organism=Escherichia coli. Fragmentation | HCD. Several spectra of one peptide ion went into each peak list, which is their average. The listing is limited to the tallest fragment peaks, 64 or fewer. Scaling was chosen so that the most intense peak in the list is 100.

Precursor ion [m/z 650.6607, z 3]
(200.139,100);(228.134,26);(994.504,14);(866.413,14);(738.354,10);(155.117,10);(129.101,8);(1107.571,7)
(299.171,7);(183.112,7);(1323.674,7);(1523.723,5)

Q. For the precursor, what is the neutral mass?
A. Using (m/z − 1.00728) × 3, the mass is 1948.960 Da.

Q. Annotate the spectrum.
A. {"y6": 738.354, "y7": 866.413, "y8": 994.504, "y9": 1107.571, "y11": 1323.674, "y13": 1523.723, "b2": 228.134, "b3": 299.171, "a2": 200.139}

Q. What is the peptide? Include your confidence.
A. {"NIAQAESEIKQSQQGYR": "near certain"}

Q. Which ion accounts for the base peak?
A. You are looking at a2 at m/z 200.139, which corresponds to the first 2 residues (NI), charge 1+, minus CO.